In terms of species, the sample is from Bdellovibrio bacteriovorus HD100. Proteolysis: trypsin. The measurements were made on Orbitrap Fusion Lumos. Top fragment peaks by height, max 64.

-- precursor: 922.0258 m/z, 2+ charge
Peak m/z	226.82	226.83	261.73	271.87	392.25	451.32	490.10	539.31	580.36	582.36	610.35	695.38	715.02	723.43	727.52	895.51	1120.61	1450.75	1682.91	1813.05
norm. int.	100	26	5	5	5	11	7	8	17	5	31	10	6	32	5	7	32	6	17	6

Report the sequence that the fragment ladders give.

The neutral mass is 1842.037 Da for the 2+ precursor at m/z 922.0258.

Series: y; read from: C-terminus; start: water plus a proton (19.018):
y1 451.32: +432.30 = K(+304.21)
y2 580.36: +129.04 = E
y3 695.38: +115.02 = D
y5 895.51: +200.13 = maybe L/I + S, or T + V; order not shown
y7 1120.61: +225.10 = maybe P + Q; order not shown
Beyond the last y ion, up to the whole peptide (MH+): 722.43 = unidentified residues

The b series is read from the N-terminus and starts from a proton (1.007):
b1 392.25: +391.24 = S with the terminal +304.21
b2 539.31: +147.06 = F
b3 610.35: +71.04 = A
b4 723.43: +113.08 = L/I

Sequence with mass gaps: (tmtpro)-SFAL[225.10][200.13]DEK(tmtpro). L = Leu or Ile.

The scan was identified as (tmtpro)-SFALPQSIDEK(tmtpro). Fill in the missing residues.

PQ weighs 225.111, for the gap of 225.10.
SI weighs 200.116, for the gap of 200.13.
The peptide's calculated mass is 1842.038 Da.

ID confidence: very strong, 99%
Assigned peaks:
392.25 b(1)
451.32 y(1)
539.31 b(2)
580.36 y(2)
582.36 a(3)
610.35 b(3)
695.38 y(3)
723.43 b(4)
895.51 y(5)
1120.61 y(7)